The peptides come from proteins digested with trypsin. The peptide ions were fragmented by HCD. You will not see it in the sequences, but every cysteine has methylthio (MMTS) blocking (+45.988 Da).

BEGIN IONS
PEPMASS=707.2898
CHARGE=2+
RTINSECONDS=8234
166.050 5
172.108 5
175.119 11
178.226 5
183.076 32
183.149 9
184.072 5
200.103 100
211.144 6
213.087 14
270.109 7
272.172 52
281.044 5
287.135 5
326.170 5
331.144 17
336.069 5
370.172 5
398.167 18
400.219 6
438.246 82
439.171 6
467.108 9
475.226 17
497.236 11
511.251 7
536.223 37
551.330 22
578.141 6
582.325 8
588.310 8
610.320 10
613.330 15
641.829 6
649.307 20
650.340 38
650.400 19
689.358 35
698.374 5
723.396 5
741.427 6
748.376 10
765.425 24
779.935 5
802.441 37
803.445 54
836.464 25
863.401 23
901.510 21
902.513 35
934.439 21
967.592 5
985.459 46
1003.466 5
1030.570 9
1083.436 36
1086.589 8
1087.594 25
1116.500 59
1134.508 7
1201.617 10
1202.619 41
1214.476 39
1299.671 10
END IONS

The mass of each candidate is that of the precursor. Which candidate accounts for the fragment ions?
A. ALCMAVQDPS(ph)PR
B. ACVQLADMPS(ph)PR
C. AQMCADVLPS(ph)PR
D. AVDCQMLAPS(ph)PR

C fits best.

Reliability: high, 99%
Peak assignments: a2 at 172.108, y1 at 175.119, b2-NH3 at 183.076, LP-CO internal at 183.149, b2 at 200.103, LP internal at 211.144, y2 at 272.172, MC internal at 281.044, b3 at 331.144, CAD internal at 336.069, y4-H3PO4 at 438.246, y3 at 439.171, MCAD internal at 467.108, y4 at 536.223, y5-H3PO4 at 551.330, y5 at 649.307, y6-H3PO4 at 650.400, y6 at 748.376, y7-H3PO4 at 765.425, y8-H3PO4 at 836.464, y7 at 863.401, y8 at 934.439, y9-H3PO4 at 985.459, y9 at 1083.436, y10-H3PO4 at 1116.500, y10 at 1214.476